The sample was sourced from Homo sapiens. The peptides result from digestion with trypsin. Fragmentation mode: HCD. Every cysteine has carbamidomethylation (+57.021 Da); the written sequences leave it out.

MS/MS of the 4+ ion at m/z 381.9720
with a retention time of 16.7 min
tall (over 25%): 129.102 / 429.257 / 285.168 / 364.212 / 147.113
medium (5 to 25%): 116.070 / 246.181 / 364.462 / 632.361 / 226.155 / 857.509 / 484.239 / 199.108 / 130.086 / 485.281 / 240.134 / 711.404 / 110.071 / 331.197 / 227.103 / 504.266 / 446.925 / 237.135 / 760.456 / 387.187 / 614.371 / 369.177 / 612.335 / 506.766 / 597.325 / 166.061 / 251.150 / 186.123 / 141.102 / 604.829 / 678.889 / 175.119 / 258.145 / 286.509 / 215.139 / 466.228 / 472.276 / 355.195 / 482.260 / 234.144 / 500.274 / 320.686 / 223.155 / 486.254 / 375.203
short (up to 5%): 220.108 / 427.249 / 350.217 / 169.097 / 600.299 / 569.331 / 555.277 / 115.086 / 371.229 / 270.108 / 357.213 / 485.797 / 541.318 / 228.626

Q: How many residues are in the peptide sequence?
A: The peptide has 13 residues.

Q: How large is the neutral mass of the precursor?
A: That works out to 1523.859 Da: (m/z − 1.00728) × 4.

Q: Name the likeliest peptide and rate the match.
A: APEKEIPKKEEVK
How sure: near certain, 99%

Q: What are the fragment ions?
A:
147.113 y1+ +K
246.181 y2+ +V
504.266 y4+ +EE
632.361 y5+ +K
760.456 y6+ +K
857.509 y7+ +P
429.257 y7++
286.509 y7+++
485.797 y8++ +I
614.371 y10++ +KE
678.889 y11++ +E
485.281 y12+++ +P
364.212 y12++++
169.097 b2+ +AP
555.277 b5+ +EKE
129.102 y1-H2O+
130.086 y1-NH3+
357.213 y3-H2O+
486.254 y4-H2O+
541.318 y9-H2O++
141.102 a2+
355.195 internal-PEK
369.177 internal-EKE-H2O
371.229 internal-KEI
387.187 internal-EKE
484.239 internal-PEKE
500.274 internal-EKEI
597.325 internal-PEKEI
612.335 internal-PKKEE
711.404 internal-PKKEEV
364.462 y12++++ isotope